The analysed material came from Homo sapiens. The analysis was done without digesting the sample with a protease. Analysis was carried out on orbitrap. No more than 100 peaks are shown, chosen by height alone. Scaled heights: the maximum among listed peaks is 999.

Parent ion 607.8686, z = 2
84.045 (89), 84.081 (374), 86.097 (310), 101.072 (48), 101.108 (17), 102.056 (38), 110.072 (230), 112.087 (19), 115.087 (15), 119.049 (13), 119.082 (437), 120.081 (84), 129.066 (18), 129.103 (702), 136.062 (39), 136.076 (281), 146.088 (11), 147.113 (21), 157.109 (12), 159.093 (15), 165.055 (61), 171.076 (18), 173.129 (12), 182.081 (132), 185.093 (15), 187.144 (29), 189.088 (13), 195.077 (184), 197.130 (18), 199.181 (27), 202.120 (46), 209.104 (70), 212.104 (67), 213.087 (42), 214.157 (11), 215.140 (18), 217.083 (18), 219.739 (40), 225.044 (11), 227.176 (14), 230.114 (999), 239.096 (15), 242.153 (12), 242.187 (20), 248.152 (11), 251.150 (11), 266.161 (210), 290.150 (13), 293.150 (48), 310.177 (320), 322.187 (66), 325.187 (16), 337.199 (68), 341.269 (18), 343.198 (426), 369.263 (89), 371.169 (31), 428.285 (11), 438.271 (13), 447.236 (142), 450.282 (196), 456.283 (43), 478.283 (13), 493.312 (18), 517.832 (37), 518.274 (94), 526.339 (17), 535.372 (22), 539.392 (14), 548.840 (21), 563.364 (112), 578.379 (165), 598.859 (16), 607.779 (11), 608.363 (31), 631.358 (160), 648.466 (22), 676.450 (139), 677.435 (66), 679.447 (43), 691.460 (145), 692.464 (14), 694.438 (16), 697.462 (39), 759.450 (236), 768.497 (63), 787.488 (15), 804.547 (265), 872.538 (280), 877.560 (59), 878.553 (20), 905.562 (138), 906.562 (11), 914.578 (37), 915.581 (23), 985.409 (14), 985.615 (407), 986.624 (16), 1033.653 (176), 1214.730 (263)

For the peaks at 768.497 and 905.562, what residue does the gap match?
gap=137.065; residue=histidine (H); residue mass=137.059

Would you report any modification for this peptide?
No, there is none to report.

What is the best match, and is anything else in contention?
#1 TQLLKLAHKY [99%]

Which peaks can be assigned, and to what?
230.114 b2
343.198 b3
985.615 y8
84.081 Imm-K-NH3
310.177 y2
86.097 Imm-L/I
136.076 Imm-Y
872.538 y7
1214.730 p
759.450 y6
110.072 Imm-H
266.161 HK internal
450.282 KLAH internal
1033.653 b9
631.358 y5
447.236 y3
905.562 b8
182.081 y1
518.274 y4
84.045 Imm-Q-NH3
209.104 AH internal
337.199 AHK internal
212.104 b2-H2O
322.187 LAH internal
768.497 b7
877.560 a8
293.150 y2-NH3
101.072 Imm-Q
202.120 a2
456.283 b4
679.447 b6-H2O
213.087 b2-NH3
697.462 b6
199.181 LL-CO internal
242.187 LK internal
493.312 y8++
101.108 Imm-K
325.187 b3-H2O
598.859 p-H2O++
986.624 y8 iso1
227.176 LL internal
438.271 b4-H2O
242.153 QL internal
428.285 a4
906.562 b8 iso1
214.157 QL-CO internal

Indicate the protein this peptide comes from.
Large ribosomal subunit protein eL8 (RPL7A, P62424), residues 93 to 102.

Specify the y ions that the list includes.
y1, y2, y3, y4, y5, y6, y7 and y8.

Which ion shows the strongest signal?
The ion observed at m/z 230.114 is b2. It represents the first 2 residues (TQ), charge 1+.